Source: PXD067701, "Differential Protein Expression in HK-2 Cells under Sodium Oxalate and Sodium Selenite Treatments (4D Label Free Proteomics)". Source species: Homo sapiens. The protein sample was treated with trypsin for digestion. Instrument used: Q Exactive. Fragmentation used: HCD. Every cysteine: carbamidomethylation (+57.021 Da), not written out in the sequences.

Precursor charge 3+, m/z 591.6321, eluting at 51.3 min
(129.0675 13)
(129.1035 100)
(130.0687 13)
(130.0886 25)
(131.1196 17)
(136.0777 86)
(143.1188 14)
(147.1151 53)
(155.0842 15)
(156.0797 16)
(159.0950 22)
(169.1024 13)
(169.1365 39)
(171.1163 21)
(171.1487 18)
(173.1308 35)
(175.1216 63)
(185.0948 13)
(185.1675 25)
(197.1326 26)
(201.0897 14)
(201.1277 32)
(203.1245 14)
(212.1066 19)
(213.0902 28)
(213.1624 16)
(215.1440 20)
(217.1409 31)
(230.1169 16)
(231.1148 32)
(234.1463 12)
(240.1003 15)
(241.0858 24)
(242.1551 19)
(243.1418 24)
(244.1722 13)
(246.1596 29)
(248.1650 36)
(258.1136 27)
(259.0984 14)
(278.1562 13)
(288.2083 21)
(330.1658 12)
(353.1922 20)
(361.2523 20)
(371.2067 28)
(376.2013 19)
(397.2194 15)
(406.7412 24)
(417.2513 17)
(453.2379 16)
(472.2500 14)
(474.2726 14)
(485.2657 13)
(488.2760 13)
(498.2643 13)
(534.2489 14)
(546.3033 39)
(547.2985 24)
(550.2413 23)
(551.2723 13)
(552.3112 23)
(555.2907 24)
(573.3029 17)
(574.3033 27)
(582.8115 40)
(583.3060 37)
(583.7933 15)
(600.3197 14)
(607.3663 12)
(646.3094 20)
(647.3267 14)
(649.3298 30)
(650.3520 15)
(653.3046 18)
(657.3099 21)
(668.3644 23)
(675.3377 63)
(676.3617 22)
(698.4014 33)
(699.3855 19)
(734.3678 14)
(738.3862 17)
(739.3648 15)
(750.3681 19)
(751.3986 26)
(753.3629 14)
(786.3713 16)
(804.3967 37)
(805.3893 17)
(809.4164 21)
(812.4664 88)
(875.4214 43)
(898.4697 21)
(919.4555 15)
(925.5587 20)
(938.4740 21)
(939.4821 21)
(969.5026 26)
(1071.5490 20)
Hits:
- TPAVEGLTEAEEEELR (90%)
Modified residues: none
Elemental formula: C74H121N19O31
Calculated monoisotopic mass: 1771.8476 Da
Mass error: +15.1 ppm
Share of listed intensity explained: 20%
Backbone bonds with an ion: 10 of 15
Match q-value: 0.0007
Stretches of unproven order: T1-E5, T8-E9
Explained peaks: a2 (171.1163); y1 (175.1216); a3 (242.1551); y2 (288.2083); y3 (417.2513); b5 (498.2643); y4 (546.3033); b6 (555.2907); b7-H2O (650.3520); b7 (668.3644); y5 (675.3377); b8-H2O (751.3986); y6-H2O (786.3713); y6 (804.3967); y7 (875.4214); b9 (898.4697); b10 (969.5026)